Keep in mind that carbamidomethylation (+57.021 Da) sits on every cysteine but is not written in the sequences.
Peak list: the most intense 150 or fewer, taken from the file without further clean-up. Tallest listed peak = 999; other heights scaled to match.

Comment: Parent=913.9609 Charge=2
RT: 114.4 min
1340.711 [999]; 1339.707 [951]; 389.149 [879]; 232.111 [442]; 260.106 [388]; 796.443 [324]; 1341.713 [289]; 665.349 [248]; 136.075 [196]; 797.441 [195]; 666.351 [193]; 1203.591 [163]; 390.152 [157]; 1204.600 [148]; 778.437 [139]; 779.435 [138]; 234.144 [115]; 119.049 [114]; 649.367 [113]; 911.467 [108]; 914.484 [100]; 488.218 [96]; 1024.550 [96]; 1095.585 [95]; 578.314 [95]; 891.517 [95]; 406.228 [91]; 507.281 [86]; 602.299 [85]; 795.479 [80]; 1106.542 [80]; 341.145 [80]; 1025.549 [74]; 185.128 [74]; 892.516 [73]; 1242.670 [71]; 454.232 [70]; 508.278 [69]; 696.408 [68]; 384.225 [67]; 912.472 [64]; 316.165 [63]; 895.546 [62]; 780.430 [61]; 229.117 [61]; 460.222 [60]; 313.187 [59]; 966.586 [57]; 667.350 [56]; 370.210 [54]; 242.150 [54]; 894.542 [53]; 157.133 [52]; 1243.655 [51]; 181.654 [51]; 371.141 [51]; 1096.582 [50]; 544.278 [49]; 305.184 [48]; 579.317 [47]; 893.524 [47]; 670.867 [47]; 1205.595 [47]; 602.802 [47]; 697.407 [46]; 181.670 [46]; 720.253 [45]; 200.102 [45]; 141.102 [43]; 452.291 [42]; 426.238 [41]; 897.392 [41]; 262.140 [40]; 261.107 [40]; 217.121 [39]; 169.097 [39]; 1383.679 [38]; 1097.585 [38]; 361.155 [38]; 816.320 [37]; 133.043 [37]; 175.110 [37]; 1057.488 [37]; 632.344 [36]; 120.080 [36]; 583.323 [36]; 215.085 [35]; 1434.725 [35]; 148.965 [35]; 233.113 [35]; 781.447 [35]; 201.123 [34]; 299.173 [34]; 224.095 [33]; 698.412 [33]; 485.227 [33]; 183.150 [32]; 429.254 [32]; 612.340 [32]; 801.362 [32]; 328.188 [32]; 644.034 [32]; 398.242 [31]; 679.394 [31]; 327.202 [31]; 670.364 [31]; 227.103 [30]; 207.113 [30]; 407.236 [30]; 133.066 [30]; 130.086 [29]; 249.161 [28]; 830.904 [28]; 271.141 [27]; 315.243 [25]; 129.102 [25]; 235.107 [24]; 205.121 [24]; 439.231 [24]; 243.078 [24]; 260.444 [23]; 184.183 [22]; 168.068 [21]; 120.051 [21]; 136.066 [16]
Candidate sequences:
1. CVEVPFAIDFPLTYR (confidence 0.99)
Mods: only the fixed ones
Calculated monoisotopic mass: 1825.9073 Da
Precursor error: -0.0 ppm
Share of listed intensity explained: 55%
Cleavages seen: 9 of 14
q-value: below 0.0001
Observed mass: 1825.907 Da
Order not fixed by the main ion series: C1-V2, P5-F6, P11-L12, T13-R15
Fragment annotation:
ion	m/z
Imm-F	120.080
a_1+	133.043
Imm-Y	136.075
int. VE-CO	201.123
int. VE	229.117
a_2+	232.111
a_2+ isotope	233.113
b_2+	260.106
b_2+ isotope	261.107
int. PFA	316.165
int. VEV	328.188
a_3+	361.155
b_3-H2O+	371.141
b_3+	389.149
b_3+ isotope	390.152
y_3+	439.231
a_4+	460.222
b_4+	488.218
int. PFAID	544.278
y_5-NH3+	632.344
y_5+	649.367
y_6+	796.443
y_6+ isotope	797.441
y_7+	911.467
y_7+ isotope	912.472
y_8+	1024.550
y_8+ isotope	1025.549
y_9+	1095.585
y_9+ isotope	1096.582
y_9+ 2nd isotope	1097.585
y_11+	1339.707
y_11+ isotope	1340.711
y_11+ 2nd isotope	1341.713
Further peaks fit a co-eluting peptide: LALQAAGAVVAYLDDDNM(ox)LLSATTASK, charge 3, m/z 913.47; its peaks: b_2+ 185.128, y_2+ 234.144, y_3+ 305.184, y_4+ 406.228, y_5+ 507.281, y_6+ 578.314, y_7+ 665.349, b_8+ 696.408, y_8+ 778.437, b_9+ 795.479, y_9+ 891.517, b_10+ 894.542

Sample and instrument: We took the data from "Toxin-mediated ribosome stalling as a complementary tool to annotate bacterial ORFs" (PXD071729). Biological source: Mycobacterium tuberculosis H37Rv. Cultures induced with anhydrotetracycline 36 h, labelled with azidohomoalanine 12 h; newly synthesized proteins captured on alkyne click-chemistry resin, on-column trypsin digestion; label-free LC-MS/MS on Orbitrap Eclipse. The enzyme used for digestion was trypsin. The peptides were measured on Orbitrap Eclipse.